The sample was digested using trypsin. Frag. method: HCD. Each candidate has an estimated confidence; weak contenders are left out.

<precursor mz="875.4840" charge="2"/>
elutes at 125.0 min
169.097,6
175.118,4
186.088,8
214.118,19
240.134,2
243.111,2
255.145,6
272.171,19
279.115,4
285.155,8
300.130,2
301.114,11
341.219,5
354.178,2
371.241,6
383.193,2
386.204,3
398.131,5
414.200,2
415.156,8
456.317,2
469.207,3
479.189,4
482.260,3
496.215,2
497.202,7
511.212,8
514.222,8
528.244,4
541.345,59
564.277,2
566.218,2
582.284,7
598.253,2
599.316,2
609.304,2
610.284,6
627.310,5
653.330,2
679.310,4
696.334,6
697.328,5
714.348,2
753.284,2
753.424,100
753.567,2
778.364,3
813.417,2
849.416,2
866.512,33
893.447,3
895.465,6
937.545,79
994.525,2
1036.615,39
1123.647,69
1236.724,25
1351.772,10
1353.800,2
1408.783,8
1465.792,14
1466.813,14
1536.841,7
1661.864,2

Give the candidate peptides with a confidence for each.
VNAGGDLSVALPDGLVPR [probable, 90%]

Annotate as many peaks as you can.
175.118: y1; 272.171: y2; 371.241: y3; 541.345: y5; 753.424: y7; 866.512: y8; 937.545: y9; 1036.615: y10; 1123.647: y11; 1236.724: y12; 1351.772: y13; 1408.783: y14; 1465.792: y15; 1536.841: y16; 214.118: b2; 285.155: b3; 514.222: b6; 627.310: b7; 714.348: b8; 813.417: b9; 255.145: y2-NH3; 496.215: b6-H2O; 497.202: b6-NH3; 609.304: b7-H2O; 610.284: b7-NH3; 696.334: b8-H2O; 599.316: a7; 186.088: int NA; 243.111: int NAG; 300.130: int NAGG; 301.114: int AGGD; 383.193: int LPDG; 482.260: int PDGLV

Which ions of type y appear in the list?
y1, y2, y3, y5, y7, y8, y9, y10, y11, y12, y13, y14, y15 and y16.